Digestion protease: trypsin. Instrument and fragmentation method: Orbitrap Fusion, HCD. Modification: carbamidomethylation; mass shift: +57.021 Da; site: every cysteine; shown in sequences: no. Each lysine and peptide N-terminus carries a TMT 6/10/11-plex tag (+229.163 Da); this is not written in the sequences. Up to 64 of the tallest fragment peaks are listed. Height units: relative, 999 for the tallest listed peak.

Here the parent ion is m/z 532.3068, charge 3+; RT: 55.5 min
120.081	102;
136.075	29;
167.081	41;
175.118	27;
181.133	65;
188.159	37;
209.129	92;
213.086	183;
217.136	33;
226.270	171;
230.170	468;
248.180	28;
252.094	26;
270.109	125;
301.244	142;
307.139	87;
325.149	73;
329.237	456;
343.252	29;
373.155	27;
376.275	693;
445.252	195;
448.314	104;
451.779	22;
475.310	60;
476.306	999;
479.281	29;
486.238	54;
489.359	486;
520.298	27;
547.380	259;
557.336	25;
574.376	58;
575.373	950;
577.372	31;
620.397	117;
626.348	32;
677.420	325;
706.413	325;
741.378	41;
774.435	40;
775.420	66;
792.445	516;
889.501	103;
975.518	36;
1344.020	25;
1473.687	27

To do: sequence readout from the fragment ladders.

The precursor appears at m/z 532.3068 with charge 3+; its neutral mass is 1593.899 Da.

Reading the y ions from the C-terminus, with water plus a proton (19.018) as the start:
y1 376.275: +357.257 = K(+229.16)
y2 489.359: +113.084 = L/I
y3 620.397: +131.038 = M
y4 677.420: +57.023 = G
y5 792.445: +115.025 = a gap consistent with D
y6 889.501: +97.056 = P
The gap from the last y ion to the whole peptide (MH+) is 705.40, which corresponds to a gap that this step does not resolve

Reading the b ions from the N-terminus, with a proton (1.007) as the start:
b1 329.237: +328.230 = V with the terminal +229.16
b2 476.306: +147.069 = F
b3 575.373: +99.067 = V
b4 706.413: +131.040 = M
b? 975.518: +269.105 = a gap that this step does not resolve
Interval from the last b ion to the full peptide (MH+ less H2O): 601.38 = a gap that this step does not resolve

Reading, N- to C-terminus: VFVMP{115.025}GMLK (unresolved stretches are given as masses). Leu and Ile weigh the same, so both are written L.

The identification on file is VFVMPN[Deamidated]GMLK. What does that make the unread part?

N[Deamidated] accounts for the 115.025 gap (calc. 115.027).
Peptide mass: 1593.903 Da (calculated).

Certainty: almost certain
Annotated peaks: {"476.306": "b2", "575.373": "b3", "376.275": "y1", "792.445": "y5", "489.359": "y2", "230.170": "cleaved tag", "329.237": "b1", "677.420": "y4", "706.413": "b4", "547.380": "a3", "445.252": "y6^2+", "213.086": "int. PN[Deamidated]", "301.244": "a1", "270.109": "int. PN[Deamidated]G", "620.397": "y3", "448.314": "a2", "889.501": "y6", "120.081": "F immonium", "775.420": "y5-17", "975.518": "b7"}